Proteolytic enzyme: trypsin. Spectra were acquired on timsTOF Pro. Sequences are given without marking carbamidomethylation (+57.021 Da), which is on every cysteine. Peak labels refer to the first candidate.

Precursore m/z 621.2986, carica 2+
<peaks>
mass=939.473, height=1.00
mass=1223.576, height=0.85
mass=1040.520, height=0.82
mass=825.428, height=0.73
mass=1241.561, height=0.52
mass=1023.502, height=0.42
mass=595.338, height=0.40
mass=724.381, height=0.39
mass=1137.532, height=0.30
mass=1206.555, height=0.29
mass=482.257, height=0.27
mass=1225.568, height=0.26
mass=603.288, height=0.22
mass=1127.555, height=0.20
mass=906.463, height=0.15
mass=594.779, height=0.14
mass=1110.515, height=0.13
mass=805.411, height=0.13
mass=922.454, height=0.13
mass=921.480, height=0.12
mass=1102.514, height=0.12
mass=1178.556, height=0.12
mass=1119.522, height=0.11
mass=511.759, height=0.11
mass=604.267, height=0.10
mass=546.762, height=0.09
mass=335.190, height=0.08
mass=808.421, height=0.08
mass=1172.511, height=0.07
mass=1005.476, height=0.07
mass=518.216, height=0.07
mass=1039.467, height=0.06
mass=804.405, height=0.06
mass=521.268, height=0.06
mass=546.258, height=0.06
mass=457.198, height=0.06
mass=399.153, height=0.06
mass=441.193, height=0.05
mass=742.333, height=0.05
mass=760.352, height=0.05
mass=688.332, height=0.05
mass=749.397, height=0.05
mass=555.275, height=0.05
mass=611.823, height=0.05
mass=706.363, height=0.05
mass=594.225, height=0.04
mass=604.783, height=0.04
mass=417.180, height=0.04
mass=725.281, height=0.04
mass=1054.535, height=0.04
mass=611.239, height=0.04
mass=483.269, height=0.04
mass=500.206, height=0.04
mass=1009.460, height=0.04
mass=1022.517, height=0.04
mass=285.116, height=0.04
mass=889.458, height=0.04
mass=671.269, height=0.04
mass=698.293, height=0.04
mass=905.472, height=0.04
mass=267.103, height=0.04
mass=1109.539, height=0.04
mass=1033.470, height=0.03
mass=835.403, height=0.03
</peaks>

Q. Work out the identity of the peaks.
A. 939.473 y8 | 1040.520 y9 | 825.428 y7 | 1023.502 y9-NH3 | 595.338 y5 | 724.381 y6 | 482.257 y4 | 1127.555 y10 | 1110.515 y10-NH3 | 922.454 y8-NH3 | 511.759 y9-H2O++ | 335.190 y3 | 518.216 b5 | 742.333 b7-H2O | 555.275 y10-H2O++ | 706.363 y6-H2O | 500.206 b5-H2O | 1022.517 y9-H2O | 285.116 b3-H2O | 1109.539 y10-H2O

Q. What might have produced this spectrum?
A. NSTNTEIFTSK
P(correct): 99%

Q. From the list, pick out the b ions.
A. b5.

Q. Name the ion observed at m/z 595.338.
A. At m/z 595.338 the ion is y5, which denotes the last 5 residues (IFTSK), charge 1+.

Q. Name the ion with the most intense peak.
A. m/z 939.473 represents y8, namely the last 8 residues (NTEIFTSK), charge 1+.

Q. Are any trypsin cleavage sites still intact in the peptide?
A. Missed sites: 0.